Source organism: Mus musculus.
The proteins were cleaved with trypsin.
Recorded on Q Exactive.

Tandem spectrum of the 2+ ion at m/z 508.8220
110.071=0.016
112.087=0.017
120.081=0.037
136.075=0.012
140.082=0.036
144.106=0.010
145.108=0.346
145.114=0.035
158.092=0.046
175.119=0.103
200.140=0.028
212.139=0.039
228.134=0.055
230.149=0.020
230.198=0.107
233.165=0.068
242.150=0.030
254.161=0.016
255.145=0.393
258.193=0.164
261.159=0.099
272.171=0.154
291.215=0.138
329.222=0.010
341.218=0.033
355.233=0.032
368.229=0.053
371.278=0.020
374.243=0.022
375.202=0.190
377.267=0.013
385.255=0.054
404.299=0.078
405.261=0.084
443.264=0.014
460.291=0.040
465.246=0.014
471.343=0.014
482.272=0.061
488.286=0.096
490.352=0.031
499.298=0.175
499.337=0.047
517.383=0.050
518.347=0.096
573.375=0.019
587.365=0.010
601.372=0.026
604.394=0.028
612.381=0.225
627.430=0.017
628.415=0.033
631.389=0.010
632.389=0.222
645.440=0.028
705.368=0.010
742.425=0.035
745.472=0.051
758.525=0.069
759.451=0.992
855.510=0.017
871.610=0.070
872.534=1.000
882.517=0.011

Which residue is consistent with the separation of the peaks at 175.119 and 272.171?
A residue mass of 97.053, that of proline (P), matches the observed gap of 97.052.

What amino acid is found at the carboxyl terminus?
Arginine, R.

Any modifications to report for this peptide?
Yes. What should be reported: an iTRAQ 4-plex tag on the N-terminus.

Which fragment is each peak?
  175.119 y_1 +R
  272.171 y_2 +P
  385.255 y_3 +L
  499.298 y_4 +N
  612.381 y_5 +I
  759.451 y_6 +F
  258.193 b_1 +[iTRAQ4plex]-I
  405.261 b_2 +F
  518.347 b_3 +I
  632.389 b_4 +N
  745.472 b_5 +L
  158.092 y_1-NH3
  254.161 y_2-H2O
  255.145 y_2-NH3
  368.229 y_3-NH3
  482.272 y_4-NH3
  742.425 y_6-NH3
  230.198 a_1
  377.267 a_2
  490.352 a_3
  604.394 a_4
  200.140 internal IN-CO
  228.134 internal IN
  233.165 internal FI-CO
  261.159 internal FI
  341.218 internal INL
  375.202 internal FIN
  488.286 internal FINL
  112.087 imm R-NH3
  120.081 imm F
  145.108 tag ion

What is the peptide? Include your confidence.
[iTRAQ4plex]-IFINLPR [very strong]

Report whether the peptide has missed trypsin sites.
Missed sites: 0.

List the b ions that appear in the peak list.
b1, b2, b3, b4 and b5.